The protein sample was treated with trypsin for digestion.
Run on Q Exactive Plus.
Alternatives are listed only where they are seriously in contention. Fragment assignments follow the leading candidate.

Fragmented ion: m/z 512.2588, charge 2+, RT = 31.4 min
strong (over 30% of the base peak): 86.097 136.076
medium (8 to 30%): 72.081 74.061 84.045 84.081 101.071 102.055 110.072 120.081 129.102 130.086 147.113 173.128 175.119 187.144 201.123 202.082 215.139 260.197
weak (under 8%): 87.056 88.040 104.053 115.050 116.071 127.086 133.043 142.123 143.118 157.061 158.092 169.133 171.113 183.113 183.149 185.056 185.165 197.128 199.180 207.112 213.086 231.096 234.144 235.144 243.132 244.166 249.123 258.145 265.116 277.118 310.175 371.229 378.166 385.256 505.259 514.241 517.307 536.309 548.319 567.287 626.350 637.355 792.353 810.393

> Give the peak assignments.
147.113 (y1 +K), 260.197 (y2 +I), 536.309 (y4 +FE), 637.355 (y5 +T), 202.082 (b2 +SN), 129.102 (y1-H2O), 130.086 (y1-NH3), 371.229 (y3-H2O), 310.175 (y5-H2O(2+)), 185.056 (b2-NH3), 378.166 (int(TFE)), 74.061 (immonium T), 84.045 (immonium E-H2O), 84.081 (immonium K-NH3), 86.097 (immonium L/I), 87.056 (immonium N), 102.055 (immonium E), 120.081 (immonium F)

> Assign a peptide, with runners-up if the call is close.
SNNATFEIK
Confidence in the match: confident, 99%
Alternative assignments: none found

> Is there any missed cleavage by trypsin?
None present.

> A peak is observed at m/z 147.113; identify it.
Assignment for m/z 147.113: y1, i.e. the last residue (K), charge 1+.